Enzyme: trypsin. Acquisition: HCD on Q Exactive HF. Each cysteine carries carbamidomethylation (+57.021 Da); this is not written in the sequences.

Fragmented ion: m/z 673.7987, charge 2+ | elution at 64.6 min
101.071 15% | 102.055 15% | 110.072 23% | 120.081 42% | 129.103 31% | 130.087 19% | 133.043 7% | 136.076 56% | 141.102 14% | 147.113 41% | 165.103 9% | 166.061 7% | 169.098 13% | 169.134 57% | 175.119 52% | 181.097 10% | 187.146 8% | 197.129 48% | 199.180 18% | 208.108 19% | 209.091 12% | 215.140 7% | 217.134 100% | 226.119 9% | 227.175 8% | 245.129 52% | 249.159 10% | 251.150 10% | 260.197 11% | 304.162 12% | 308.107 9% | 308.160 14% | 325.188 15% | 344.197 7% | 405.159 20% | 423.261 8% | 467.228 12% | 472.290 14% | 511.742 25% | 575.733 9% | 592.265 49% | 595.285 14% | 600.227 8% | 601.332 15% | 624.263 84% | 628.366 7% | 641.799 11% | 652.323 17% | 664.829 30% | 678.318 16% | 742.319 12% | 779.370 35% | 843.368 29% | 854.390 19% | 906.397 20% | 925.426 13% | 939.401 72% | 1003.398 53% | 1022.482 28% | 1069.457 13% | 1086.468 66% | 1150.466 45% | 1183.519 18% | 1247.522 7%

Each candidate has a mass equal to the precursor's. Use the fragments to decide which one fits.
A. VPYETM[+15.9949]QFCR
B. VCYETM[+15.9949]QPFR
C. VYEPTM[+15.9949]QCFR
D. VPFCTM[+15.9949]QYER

Answer D: VPFCTM[+15.9949]QYER. Matched b and y ions stand at 6 for A, 3 for B, 3 for C and 13 for D.

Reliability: very strong, 99%
Assignments: 624.26 [y_9²⁺]; 939.40 [y_7-CH4SO]; 1086.47 [y_8-CH4SO]; 169.13 [a_2]; 136.08 [imm(Y)]; 1003.40 [y_7]; 175.12 [y_1]; 592.27 [y_9-CH4SO²⁺]; 197.13 [b_2]; 1150.47 [y_8]; 120.08 [imm(F)]; 779.37 [y_6-CH4SO]; 843.37 [y_6]; 405.16 [internal PFC]; 1183.52 [y_9-CH4SO]; 678.32 [y_5-CH4SO]; 101.07 [imm(Q)]; 102.06 [imm(E)]; 595.29 [y_4]; 467.23 [y_3]; 742.32 [y_5]; 304.16 [y_2]; 641.80 [parent-CH4SO²⁺]; 575.73 [y_8²⁺]; 1247.52 [y_9]; 133.04 [imm(C(cam))]; 344.20 [b_3]